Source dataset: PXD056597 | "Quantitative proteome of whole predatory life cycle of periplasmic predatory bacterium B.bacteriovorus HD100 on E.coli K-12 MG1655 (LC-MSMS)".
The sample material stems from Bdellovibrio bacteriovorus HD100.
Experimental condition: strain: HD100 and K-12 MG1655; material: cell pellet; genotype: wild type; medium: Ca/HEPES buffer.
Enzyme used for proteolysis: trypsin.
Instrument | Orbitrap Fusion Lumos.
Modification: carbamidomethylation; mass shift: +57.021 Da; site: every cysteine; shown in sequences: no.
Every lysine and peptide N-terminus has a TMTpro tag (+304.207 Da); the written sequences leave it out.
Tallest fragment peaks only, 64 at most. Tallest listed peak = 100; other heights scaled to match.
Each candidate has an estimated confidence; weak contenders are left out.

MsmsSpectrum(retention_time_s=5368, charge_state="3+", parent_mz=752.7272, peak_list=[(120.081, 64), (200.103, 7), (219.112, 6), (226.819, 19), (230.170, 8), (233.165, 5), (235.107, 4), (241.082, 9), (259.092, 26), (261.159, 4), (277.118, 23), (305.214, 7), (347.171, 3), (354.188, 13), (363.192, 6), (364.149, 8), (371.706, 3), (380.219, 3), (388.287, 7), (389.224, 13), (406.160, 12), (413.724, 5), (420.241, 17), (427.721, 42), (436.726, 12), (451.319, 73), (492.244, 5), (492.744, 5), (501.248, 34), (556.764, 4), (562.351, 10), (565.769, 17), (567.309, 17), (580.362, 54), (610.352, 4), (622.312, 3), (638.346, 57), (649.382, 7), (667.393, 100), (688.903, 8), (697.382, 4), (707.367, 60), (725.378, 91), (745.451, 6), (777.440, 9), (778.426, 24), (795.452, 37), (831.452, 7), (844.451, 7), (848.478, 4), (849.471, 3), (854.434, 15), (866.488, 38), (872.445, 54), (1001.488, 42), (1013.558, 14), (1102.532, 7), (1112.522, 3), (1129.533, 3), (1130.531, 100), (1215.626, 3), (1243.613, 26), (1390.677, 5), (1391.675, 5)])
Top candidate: DFASFEELFAQSEK (prob. 99%)
Mods: only the fixed ones
Chemical formula: C91[13C]14H156N18[15N]4O32
Measured neutral mass: 2255.160 Da
Residues the ladder does not order: none
Annotation:
* 120.081 = imm F
* 200.103 = internal AQ
* 219.112 = internal FA
* 233.165 = internal LF-CO
* 235.107 = internal SF
* 241.082 = internal EE-H2O
* 259.092 = internal EE
* 261.159 = internal LF
* 277.118 = internal FE
* 305.214 = tag ion
* 347.171 = internal FAQ
* 364.149 = internal SFE
* 389.224 = y4-H2O^2
* 406.160 = internal FEE
* 420.241 = b1
* 451.319 = y1
* 562.351 = y2-H2O
* 567.309 = b2
* 580.362 = y2
* 610.352 = a3
* 638.346 = b3
* 649.382 = y3-H2O
* 667.393 = y3
* 697.382 = a4
* 707.367 = b4-H2O
* 725.378 = b4
* 777.440 = y4-H2O
* 778.426 = y4-NH3
* 795.452 = y4
* 844.451 = a5
* 848.478 = y5-H2O
* 849.471 = y5-NH3
* 854.434 = b5-H2O
* 866.488 = y5
* 872.445 = b5
* 1001.488 = b6
* 1013.558 = y6
* 1102.532 = a7
* 1112.522 = b7-H2O
* 1130.531 = b7
* 1215.626 = a8
* 1243.613 = b8
* 1390.677 = b9
* 1391.675 = b9 M+1